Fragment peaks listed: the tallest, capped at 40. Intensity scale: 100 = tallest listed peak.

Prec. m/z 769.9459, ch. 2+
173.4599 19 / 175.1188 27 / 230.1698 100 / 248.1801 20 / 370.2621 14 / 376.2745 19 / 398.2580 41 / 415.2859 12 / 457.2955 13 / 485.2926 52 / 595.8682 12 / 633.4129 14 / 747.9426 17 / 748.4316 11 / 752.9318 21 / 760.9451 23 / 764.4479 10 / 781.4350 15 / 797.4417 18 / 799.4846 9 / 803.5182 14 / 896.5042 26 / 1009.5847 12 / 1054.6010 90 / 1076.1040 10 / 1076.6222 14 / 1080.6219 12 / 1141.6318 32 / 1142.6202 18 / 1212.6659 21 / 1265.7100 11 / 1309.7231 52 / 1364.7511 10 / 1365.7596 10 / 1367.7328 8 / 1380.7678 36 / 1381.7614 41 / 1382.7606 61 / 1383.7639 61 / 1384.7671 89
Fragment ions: y1 175.1188, y9 799.4846, y12 1054.6010, y13 1141.6318, y14 1212.6659, b2 398.2580, b3 485.2926, b7 797.4417, b8 896.5042, b9 1009.5847, b10 1080.6219, b13 1265.7100, b14 1364.7511, a2 370.2621, a3 457.2955, precursor-H2O++ 760.9451, cleaved tag 230.1698, b14 isotope 1365.7596
Putative peptide: [+229.1629]-PASPGTGVIAGGAVR
Confidence: 0.99
Mods: a TMT 6/10/11-plex tag on the N-terminus
Theoretical neutral mass: 1537.8779 Da
Explained intensity: 48%
Bonds covered: 10 of 14
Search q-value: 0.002
Precursor neutral mass: 1537.877 Da
Order not shown by the fragments: P4-T6, G11-A13

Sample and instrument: Organism of origin: Arabidopsis thaliana. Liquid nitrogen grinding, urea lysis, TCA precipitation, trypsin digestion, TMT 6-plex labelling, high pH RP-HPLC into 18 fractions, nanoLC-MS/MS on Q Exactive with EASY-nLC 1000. Recorded for this sample: material: seedling. Proteolysis: trypsin. Instrument used: Q Exactive. Fragmentation used: HCD.